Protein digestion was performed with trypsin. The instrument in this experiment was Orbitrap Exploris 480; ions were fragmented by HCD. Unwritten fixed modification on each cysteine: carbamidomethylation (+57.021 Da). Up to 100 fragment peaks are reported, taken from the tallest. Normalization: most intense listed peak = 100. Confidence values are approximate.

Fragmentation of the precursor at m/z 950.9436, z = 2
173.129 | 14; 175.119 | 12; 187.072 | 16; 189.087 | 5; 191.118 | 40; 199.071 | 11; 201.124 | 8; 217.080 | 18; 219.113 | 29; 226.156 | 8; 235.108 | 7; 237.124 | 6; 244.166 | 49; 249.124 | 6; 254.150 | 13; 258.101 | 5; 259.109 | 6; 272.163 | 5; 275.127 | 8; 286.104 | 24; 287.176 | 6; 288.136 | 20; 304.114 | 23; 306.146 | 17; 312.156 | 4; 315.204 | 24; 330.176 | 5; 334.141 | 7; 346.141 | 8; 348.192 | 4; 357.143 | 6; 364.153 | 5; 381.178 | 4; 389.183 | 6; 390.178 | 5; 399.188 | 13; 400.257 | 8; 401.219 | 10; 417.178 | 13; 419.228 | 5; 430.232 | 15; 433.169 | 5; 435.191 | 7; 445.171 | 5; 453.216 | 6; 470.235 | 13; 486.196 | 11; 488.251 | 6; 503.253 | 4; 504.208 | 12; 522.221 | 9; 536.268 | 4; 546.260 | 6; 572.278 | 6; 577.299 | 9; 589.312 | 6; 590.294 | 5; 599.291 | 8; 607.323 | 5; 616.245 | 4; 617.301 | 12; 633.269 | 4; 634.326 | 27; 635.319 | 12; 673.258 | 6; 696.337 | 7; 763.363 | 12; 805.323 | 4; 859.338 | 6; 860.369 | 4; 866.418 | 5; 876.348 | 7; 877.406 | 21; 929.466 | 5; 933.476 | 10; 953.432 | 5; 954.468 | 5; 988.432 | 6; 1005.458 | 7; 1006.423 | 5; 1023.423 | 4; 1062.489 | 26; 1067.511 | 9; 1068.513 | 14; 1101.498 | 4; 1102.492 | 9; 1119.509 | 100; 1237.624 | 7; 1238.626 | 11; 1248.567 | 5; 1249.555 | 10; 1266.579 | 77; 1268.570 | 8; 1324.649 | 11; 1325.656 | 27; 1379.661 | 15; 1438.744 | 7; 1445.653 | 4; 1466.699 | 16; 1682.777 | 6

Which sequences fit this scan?
AFSESLFGGQNEGFDAPK
Match probability: 99%
Lower-ranked matches: n/a

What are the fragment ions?
internal SL-CO	173.13
internal EG	187.07
internal SE-CO	189.09
a2	191.12
internal SE-H2O	199.07
internal SL	201.12
internal SE	217.08
b2	219.11
y2-H2O	226.16
internal FS	235.11
y2	244.17
internal SES-H2O	286.10
b3-H2O	288.14
internal SES	304.11
b3	306.15
y3	315.20
internal FSE-H2O	346.14
internal SLF	348.19
internal FSE	364.15
internal FGGQ	390.18
b4-H2O	417.18
y4	430.23
b4	435.19
b5-H2O	504.21
b5	522.22
y5	577.30
y6	634.33
y7	763.36
y8	877.41
y9-NH3	988.43
y9	1005.46
y10	1062.49
y11-H2O	1101.50
y11-NH3	1102.49
y11	1119.51
y12-H2O	1248.57
b12-H2O	1249.56
y12	1266.58
y13	1379.66
y14	1466.70
y16	1682.78
Likely interfering peptide: EFGEISGINSGIATAYDR/2 at m/z 950.46, with y1 175.12, b3 334.14, y6 696.34, y10 1067.51, y12 1237.62, y13 1324.65